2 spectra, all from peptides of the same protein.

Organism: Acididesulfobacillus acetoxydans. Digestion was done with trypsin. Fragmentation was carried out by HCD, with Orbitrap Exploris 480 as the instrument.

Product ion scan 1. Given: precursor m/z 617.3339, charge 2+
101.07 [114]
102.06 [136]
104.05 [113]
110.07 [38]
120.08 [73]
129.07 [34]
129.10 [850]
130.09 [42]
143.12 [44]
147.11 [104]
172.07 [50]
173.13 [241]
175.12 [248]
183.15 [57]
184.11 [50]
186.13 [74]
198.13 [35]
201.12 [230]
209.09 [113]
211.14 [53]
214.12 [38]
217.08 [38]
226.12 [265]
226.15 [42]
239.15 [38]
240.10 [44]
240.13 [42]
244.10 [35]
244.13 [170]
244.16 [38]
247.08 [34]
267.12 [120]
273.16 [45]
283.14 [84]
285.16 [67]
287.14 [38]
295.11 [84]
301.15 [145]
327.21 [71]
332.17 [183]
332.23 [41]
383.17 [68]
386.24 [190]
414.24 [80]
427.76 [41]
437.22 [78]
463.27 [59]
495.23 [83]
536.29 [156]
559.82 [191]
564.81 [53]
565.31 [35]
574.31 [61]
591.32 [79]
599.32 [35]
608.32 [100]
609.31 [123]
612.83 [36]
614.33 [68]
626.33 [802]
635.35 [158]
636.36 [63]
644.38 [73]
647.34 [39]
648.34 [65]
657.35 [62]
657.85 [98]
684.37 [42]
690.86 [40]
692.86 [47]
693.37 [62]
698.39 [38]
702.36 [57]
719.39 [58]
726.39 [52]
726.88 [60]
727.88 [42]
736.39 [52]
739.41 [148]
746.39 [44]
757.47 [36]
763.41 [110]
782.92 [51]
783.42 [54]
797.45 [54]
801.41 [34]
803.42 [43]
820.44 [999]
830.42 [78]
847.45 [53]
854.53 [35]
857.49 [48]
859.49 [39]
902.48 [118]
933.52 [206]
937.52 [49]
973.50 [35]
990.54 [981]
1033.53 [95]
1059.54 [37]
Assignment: DKGIGQVVFDR 99%
Marked peaks: 101.07 is imm. Q | 120.08 is imm. F | 175.12 is y1 | 226.12 is b2-H2O | 244.13 is b2 | 273.16 is a3 | 283.14 is b3-H2O | 285.16 is internal GQV | 301.15 is b3 | 327.21 is internal QVV | 386.24 is a4 | 414.24 is b4 | 437.22 is y3 | 536.29 is y4 | 559.82 is y10^2 | 599.32 is b6 | 635.35 is y5 | 698.39 is b7 | 746.39 is y6-NH3 | 763.41 is y6 | 797.45 is b8 | 803.42 is y7-NH3 | 820.44 is y7 | 933.52 is y8 | 990.54 is y9 | 1059.54 is b10
Further peaks fit a co-eluting peptide: SIMYIPGNNPK [z=2] - 147.11 is y1 | 201.12 is b2 | 332.17 is b3 | 495.23 is b4 | 626.33 is y6 | 739.41 is y7 | 902.48 is y8 | 1033.53 is y9

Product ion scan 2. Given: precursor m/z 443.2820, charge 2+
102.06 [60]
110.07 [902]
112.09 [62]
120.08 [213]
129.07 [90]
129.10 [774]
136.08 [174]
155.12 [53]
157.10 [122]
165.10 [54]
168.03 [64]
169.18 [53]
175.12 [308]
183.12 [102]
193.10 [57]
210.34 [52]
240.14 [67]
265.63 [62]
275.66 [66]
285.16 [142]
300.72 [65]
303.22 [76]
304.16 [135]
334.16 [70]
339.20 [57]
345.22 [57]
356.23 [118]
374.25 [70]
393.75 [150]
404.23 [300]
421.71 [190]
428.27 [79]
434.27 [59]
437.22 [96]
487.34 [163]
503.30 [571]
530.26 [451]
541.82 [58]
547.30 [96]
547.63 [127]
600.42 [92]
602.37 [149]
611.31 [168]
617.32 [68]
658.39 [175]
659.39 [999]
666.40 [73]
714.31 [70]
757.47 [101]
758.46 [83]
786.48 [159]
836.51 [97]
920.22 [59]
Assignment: VGELIAKR 99%
Marked peaks: 102.06 is imm. E | 112.09 is imm. R-NH3 | 129.10 is a2 | 157.10 is b2 | 175.12 is y1 | 300.72 is y5^2 | 303.22 is y2 | 356.23 is y6-H2O^2 | 374.25 is y3 | 393.75 is y7^2 | 487.34 is y4 | 600.42 is y5 | 786.48 is y7
Further peaks fit a co-eluting peptide: GAVGVVGTAR [z=2] - 129.07 is b2 | 285.16 is b4 | 404.23 is y4 | 503.30 is y5 | 602.37 is y6 | 659.39 is y7 | 758.46 is y8

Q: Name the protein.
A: Large ribosomal subunit protein uL18 (rplR, A0A8S0XVA5).

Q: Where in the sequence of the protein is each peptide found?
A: VGELIAKR (79-86), DKGIGQVVFDR (89-99).

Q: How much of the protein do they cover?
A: Of the 122 residues in the protein, the peptides cover 19, or 16%.